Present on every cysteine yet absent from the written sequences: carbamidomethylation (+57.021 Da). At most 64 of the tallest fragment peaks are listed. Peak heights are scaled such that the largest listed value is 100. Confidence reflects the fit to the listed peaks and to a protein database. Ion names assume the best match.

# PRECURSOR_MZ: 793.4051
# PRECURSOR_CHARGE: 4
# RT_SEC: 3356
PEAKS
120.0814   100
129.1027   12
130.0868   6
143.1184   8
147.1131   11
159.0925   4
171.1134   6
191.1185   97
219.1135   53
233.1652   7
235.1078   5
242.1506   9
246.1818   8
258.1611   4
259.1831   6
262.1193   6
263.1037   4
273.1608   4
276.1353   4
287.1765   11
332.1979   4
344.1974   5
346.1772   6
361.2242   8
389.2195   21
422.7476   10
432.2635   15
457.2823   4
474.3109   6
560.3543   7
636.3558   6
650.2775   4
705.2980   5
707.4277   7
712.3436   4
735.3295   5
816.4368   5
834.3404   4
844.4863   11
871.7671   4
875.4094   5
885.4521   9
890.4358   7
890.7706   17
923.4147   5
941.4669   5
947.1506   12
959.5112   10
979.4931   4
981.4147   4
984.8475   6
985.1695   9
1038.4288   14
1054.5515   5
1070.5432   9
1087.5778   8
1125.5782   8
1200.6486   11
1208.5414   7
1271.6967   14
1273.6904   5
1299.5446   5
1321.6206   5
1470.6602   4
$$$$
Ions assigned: 120.0814 = immonium F, 129.1027 = y1-H2O, 130.0868 = y1-NH3, 143.1184 = IG-CO internal, 147.1131 = y1, 159.0925 = immonium W, 171.1134 = IG internal, 191.1185 = a2, 219.1135 = b2, 235.1078 = FD-CO internal, 242.1506 = LQ internal, 246.1818 = y2, 262.1193 = FN internal, 263.1037 = FD internal, 332.1979 = b3, 361.2242 = a4, 389.2195 = b4, 422.7476 = y6++, 432.2635 = y3, 560.3543 = y4, 636.3558 = y10++, 707.4277 = y5, 816.4368 = y13++, 844.4863 = y6, 890.4358 = y23+++, 890.7706 = y23+++ isotope, 941.4669 = b18-H2O++, 947.1506 = y25+++, 959.5112 = y7, 984.8475 = y26+++, 1070.5432 = y8-NH3, 1087.5778 = y8, 1200.6486 = y9, 1271.6967 = y10
Interpretation: AFIGIGFGDRGDAFDFNVALQDHFKWVK - 99%
Modified residues: none; Chemical formula: C150H212N38O39; Monoisotopic mass: 3169.5774 Da; Mass error: +4.4 ppm; Cleavages seen: 15 of 27; Protein match: Adaptin ear-binding coat-associated protein 2 (NECAP2, Q9NVZ3); Observed mass: 3169.591 Da

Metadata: Sample species: Homo sapiens. Digestion of the proteins employed trypsin. MS/MS fragmentation: HCD.